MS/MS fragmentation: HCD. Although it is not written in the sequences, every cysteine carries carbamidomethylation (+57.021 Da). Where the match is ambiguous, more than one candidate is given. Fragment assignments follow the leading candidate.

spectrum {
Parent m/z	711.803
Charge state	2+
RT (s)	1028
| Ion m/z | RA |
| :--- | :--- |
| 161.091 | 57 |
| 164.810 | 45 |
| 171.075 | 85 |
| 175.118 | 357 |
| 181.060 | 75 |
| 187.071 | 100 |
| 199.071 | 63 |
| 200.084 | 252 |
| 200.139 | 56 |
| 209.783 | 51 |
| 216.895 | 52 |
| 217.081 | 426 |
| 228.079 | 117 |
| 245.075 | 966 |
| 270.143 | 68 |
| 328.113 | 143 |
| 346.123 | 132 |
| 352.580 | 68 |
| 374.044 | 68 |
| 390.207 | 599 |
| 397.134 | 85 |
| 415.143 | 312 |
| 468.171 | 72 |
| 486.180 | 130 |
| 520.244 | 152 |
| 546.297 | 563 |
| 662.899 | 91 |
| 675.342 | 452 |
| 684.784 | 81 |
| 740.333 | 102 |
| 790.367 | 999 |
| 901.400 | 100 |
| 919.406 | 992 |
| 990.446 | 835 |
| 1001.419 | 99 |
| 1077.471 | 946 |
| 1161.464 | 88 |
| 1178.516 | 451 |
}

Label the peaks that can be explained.
175.118 [y1 +R] | 390.207 [y3 +SQ] | 546.297 [y5 +GV] | 675.342 [y6 +E] | 790.367 [y7 +D] | 919.406 [y8 +E] | 990.446 [y9 +A] | 1077.471 [y10 +S] | 1178.516 [y11 +T] | 245.075 [b2 +DE] | 346.123 [b3 +T] | 901.400 [y8-H2O] | 328.113 [b3-H2O] | 415.143 [b4-H2O] | 486.180 [b5-H2O] | 217.081 [a2] | 187.071 [internal-EG]

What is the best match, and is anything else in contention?
1. DETSAEDEGVSQR (confidence 0.99)

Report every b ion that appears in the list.
b2 and b3.

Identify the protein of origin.
Chloride intracellular channel protein 1 (CLIC1, O00299), residues 153 to 165.

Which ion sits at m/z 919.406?
At m/z 919.406 the ion is y8, which denotes the last 8 residues (EDEGVSQR), charge 1+.